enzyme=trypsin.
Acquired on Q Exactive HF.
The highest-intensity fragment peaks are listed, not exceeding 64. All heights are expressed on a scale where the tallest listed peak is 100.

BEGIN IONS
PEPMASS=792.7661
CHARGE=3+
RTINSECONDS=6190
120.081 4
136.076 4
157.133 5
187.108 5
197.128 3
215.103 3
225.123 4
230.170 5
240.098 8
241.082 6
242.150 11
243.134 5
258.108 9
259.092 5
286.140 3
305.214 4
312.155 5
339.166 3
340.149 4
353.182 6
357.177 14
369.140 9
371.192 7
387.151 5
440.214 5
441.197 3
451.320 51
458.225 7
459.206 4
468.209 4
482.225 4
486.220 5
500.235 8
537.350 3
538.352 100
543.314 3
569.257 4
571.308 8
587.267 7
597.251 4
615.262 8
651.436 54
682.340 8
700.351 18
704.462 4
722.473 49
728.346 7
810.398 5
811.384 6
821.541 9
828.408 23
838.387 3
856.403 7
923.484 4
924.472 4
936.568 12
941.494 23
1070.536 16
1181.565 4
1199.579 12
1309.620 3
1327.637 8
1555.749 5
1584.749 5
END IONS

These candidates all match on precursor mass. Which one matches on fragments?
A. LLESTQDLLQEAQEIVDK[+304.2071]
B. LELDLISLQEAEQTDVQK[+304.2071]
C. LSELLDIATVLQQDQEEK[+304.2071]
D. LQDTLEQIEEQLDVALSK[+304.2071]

D. Matched ions (b and y): 1 for A, 2 for B, 1 for C and 17 for D.

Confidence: 98%
Ion assignments: [(187.108, "int DV-CO"), (215.103, "int DV"), (225.123, "b2-NH3+"), (240.098, "int EQ-H2O"), (241.082, "int EE-H2O"), (242.150, "b2+"), (243.134, "int LE"), (258.108, "int EQ"), (259.092, "int EE"), (286.140, "int DVA"), (305.214, "intact tag"), (339.166, "b3-H2O+"), (340.149, "b3-NH3+"), (353.182, "int LEQ-H2O"), (357.177, "b3+"), (369.140, "int EEQ-H2O"), (371.192, "int LEQ"), (387.151, "int EEQ"), (440.214, "b4-H2O+"), (441.197, "b4-NH3+"), (451.320, "y1+"), (458.225, "b4+"), (459.206, "int DTLE"), (486.220, "int EQLD"), (500.235, "int EQIE"), (538.352, "y2+"), (543.314, "a5+"), (571.308, "b5+"), (651.436, "y3+"), (682.340, "b6-H2O+"), (700.351, "b6+"), (704.462, "y4-H2O+"), (722.473, "y4+"), (810.398, "b7-H2O+"), (811.384, "b7-NH3+"), (821.541, "y5+"), (828.408, "b7+"), (923.484, "b8-H2O+"), (924.472, "b8-NH3+"), (936.568, "y6+"), (941.494, "b8+"), (1070.536, "b9+"), (1181.565, "b10-H2O+"), (1199.579, "b10+"), (1309.620, "b11-H2O+"), (1327.637, "b11+"), (1555.749, "b13+")]